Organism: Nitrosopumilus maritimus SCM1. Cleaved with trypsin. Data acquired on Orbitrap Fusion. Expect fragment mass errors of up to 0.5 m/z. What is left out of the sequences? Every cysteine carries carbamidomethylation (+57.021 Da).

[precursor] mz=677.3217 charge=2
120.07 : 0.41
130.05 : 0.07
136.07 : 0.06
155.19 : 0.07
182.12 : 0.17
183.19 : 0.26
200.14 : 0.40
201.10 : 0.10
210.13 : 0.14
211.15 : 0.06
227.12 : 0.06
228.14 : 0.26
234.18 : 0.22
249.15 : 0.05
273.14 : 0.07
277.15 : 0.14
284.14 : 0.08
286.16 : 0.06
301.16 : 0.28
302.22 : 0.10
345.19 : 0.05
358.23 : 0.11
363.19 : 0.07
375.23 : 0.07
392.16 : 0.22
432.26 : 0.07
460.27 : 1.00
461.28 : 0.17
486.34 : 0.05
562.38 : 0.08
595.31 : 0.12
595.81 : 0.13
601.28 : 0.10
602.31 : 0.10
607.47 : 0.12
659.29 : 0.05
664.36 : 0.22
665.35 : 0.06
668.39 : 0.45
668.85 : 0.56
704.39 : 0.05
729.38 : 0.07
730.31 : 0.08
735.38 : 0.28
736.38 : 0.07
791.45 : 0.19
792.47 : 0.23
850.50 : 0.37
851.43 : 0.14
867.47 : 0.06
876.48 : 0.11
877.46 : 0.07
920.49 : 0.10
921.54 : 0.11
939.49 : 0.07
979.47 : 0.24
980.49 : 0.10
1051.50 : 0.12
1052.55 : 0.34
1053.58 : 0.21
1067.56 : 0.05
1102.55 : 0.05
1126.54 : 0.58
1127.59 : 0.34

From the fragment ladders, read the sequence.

The precursor is at m/z 677.3217, its charge is 2+, and its neutral mass is 1352.629 Da.

The y ladder begins at 19.018 (water plus a proton) and is read from the C-terminus:
y2 234.18: +215.16 = a gap, perhaps K/Q + S, or N + T
y3 363.19: +129.01 = E
y4 460.27: +97.08 = P
y5 607.47: +147.20 = F
y6 664.36: +56.89 = G
y7 735.38: +71.02 = A
y8 850.50: +115.12 = D
y9 979.47: +128.97 = E
y10 1126.54: +147.07 = F
Whole peptide (MH+) minus the last y ion: 227.10 = a gap, perhaps A + R, or K/Q + V, or L/I + N

b ladder, read from the N-terminal end, beginning with a proton (1.007):
b2 228.14: +227.13 = a gap, perhaps A + R, or K/Q + V, or L/I + N
b3 375.23: +147.09 = F

Together the steps give {227.13}FEDAGFPE{215.16}, with each open stretch written as its mass.

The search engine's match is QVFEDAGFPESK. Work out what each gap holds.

QV weighs 227.127, for the gap of 227.13.
SK weighs 215.127, for the gap of 215.16.
Its calculated mass is 1352.625 Da, and the precursor gives 1352.629.

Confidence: confident
Annotated peaks: 120.07 immonium F; 130.05 y1-NH3+; 200.14 a2+; 210.13 b2-H2O+; 228.14 b2+; 234.18 y2+; 345.19 y3-H2O+; 358.23 b3-NH3+; 363.19 y3+; 375.23 b3+; 460.27 y4+; 461.28 y4+ isotope; 486.34 b4-H2O+; 601.28 b5-H2O+; 602.31 b5-NH3+; 607.47 y5+; 664.36 y6+; 665.35 y6+ isotope; 668.39 p-H2O++; 729.38 b7-H2O+; 730.31 b7-NH3+; 735.38 y7+; 736.38 y7+ isotope; 850.50 y8+; 851.43 y8+ isotope; 876.48 b8-H2O+; 979.47 y9+; 980.49 y9+ isotope; 1102.55 b10-H2O+; 1126.54 y10+; 1127.59 y10+ isotope